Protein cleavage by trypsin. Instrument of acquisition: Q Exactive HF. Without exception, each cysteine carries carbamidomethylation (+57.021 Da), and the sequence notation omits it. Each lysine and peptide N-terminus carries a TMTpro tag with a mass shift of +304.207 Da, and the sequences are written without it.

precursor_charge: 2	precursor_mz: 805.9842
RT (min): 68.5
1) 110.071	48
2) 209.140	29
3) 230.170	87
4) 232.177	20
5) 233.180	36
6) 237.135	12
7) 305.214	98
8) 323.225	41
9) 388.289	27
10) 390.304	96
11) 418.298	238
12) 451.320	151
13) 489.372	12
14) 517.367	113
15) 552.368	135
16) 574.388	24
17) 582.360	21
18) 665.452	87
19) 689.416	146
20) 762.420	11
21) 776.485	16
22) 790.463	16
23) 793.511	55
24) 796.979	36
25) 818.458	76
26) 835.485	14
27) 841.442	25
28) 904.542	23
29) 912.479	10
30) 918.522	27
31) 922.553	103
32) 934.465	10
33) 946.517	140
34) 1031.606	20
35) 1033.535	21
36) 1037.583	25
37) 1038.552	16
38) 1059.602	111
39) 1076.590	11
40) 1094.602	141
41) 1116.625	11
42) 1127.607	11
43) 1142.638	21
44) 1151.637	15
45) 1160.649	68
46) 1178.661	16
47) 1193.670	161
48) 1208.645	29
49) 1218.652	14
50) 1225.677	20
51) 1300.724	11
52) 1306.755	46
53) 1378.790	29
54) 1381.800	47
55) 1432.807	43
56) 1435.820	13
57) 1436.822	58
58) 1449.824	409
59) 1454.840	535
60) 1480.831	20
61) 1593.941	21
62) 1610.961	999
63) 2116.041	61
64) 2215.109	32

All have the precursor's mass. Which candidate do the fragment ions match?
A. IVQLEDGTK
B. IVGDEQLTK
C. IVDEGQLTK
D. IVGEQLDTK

B
Matching b and y ions: 8 for A, 16 for B, 12 for C and 10 for D.

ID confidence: confident, 99%
Assigned peaks:
| m/z | ion |
|---|---|
| 305.214 | intact tag |
| 390.304 | a1 |
| 418.298 | b1 |
| 451.320 | y1 |
| 489.372 | a2 |
| 517.367 | b2 |
| 552.368 | y2 |
| 574.388 | b3 |
| 665.452 | y3 |
| 689.416 | b4 |
| 776.485 | y4-NH3 |
| 790.463 | a5 |
| 793.511 | y4 |
| 796.979 | p-H2O 2+ |
| 818.458 | b5 |
| 904.542 | y5-H2O |
| 918.522 | a6 |
| 922.553 | y5 |
| 946.517 | b6 |
| 1031.606 | a7 |
| 1037.583 | y6 |
| 1059.602 | b7 |
| 1076.590 | y7-H2O |
| 1094.602 | y7 |
| 1142.638 | b8-H2O |
| 1160.649 | b8 |
| 1193.670 | y8 |
| 1610.961 | p |